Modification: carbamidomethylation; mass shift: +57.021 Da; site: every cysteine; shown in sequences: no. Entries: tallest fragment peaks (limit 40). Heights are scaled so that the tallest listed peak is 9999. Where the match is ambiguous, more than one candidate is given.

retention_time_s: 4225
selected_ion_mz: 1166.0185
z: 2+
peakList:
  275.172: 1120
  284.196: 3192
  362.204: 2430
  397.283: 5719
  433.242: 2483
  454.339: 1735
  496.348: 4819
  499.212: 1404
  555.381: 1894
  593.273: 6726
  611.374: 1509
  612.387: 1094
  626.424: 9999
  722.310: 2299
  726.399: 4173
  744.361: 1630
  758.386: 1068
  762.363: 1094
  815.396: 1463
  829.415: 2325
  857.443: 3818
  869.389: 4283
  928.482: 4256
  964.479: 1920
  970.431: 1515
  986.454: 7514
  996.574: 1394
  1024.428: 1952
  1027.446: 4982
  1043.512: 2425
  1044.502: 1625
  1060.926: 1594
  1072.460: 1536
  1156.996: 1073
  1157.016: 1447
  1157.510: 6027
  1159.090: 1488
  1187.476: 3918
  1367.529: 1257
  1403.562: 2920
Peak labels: [(275.172, "y2 +QK"), (362.204, "y3 +S"), (433.242, "y4 +A"), (593.273, "y5 +C"), (722.310, "y6 +E"), (869.389, "y7 +F"), (970.431, "y8 +T"), (1027.446, "y9 +G"), (1187.476, "y10 +C"), (1403.562, "y12 +DT"), (1024.428, "y18^2+"), (284.196, "b3 +VAI"), (397.283, "b4 +L"), (496.348, "b5 +V"), (611.374, "b6 +D"), (726.399, "b7 +D"), (857.443, "b8 +M"), (928.482, "b9 +A"), (1043.512, "b10 +D"), (1072.460, "y19-17^2+"), (1157.016, "parent-18^2+"), (1157.510, "parent-17^2+")]
Putative IDs:
- VAILVDDMADTCGTFECASQK: high
Modified residues: only the fixed ones | Molecular formula: C96H155N25O36S3 | Monoisotopic mass: 2330.0229 Da | Precursor error: -0.2 ppm | Matched intensity: 64% | Bond coverage: 17 of 20 | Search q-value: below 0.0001 | Measured neutral mass: 2330.022 Da | Residues whose order the peaks leave open: V1-I3, Q20-K21

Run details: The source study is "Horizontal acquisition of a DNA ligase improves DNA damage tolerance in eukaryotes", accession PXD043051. Species sampled: Adineta vaga. Recorded for this sample: material: whole animal soluble protein extract. Cleavage enzyme: trypsin. These spectra were measured on timsTOF Pro.